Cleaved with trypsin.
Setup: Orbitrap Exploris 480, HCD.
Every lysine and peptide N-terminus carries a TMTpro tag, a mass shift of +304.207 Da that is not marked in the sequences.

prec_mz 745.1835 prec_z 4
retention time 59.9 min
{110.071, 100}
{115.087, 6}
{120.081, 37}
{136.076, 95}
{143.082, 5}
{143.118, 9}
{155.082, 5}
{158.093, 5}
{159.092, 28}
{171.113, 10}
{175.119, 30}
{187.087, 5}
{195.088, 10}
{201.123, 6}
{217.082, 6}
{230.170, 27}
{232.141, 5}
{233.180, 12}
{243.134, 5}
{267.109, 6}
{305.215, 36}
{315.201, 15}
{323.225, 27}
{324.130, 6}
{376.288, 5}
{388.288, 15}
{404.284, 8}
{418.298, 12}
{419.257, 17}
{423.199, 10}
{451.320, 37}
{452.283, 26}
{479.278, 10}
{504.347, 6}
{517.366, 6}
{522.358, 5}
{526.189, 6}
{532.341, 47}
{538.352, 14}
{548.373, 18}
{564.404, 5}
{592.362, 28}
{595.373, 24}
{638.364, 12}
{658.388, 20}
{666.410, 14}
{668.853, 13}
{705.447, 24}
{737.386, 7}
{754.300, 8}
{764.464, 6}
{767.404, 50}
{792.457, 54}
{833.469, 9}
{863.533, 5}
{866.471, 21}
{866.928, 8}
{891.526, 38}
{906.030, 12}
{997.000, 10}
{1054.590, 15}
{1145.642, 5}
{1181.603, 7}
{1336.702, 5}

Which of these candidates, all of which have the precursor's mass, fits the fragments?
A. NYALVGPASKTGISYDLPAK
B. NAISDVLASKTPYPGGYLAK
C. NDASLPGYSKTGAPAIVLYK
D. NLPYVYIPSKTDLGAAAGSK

D: NLPYVYIPSKTDLGAAAGSK.

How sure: secure, 99%
Assigned peaks: 136.076 immonium Y; 305.215 whole tag; 419.257 b1; 451.320 y1; 504.347 a2; 532.341 b2; 538.352 y2; 595.373 y3; 666.410 y4; 764.464 a4; 792.457 b4; 833.469 internal-PSKTD; 863.533 a5; 891.526 b5; 906.030 y13++; 1054.590 b6